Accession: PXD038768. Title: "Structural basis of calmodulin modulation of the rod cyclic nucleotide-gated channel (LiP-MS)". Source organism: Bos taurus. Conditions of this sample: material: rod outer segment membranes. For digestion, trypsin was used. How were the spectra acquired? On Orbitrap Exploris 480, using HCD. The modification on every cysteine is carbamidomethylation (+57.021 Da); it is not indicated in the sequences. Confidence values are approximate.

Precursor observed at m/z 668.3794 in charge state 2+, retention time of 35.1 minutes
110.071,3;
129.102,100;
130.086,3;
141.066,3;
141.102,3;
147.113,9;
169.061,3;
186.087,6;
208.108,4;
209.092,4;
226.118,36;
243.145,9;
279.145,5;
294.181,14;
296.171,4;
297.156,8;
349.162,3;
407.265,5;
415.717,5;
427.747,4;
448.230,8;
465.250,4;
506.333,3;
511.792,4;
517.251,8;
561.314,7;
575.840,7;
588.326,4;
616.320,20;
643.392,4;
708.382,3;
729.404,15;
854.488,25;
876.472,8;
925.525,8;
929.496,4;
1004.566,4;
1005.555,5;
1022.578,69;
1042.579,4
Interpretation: ANKPAPNHVIFK
ID confidence: 0.99
Mods: none; Chemical formula: C62H98N18O15; Calculated monoisotopic mass: 1334.7459 Da; Precursor mass error: -1.2 ppm; Backbone bonds with an ion: 9 of 11; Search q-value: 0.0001; Taxon: Bos taurus; Precursor neutral mass: 1334.744 Da
Matched peaks: 110.071 -> imm(H), 129.102 -> y1-H2O, 130.086 -> y1-NH3, 147.113 -> y1, 169.061 -> b2-NH3, 186.087 -> b2, 243.145 -> internal-NK, 294.181 -> y2, 296.171 -> b3-H2O, 297.156 -> b3-NH3, 349.162 -> internal-PNH, 407.265 -> y3, 415.717 -> b8^2, 427.747 -> y7^2, 448.230 -> internal-PNHV, 465.250 -> b9^2, 506.333 -> y4, 511.792 -> y9^2, 517.251 -> internal-PAPNH, 561.314 -> b6-H2O, 575.840 -> y10^2, 616.320 -> internal-PAPNHV, 643.392 -> y5, 708.382 -> internal-PNHVIF, 854.488 -> y7, 925.525 -> y8, 929.496 -> b9, 1005.555 -> y9-NH3, 1022.578 -> y9, 1042.579 -> b10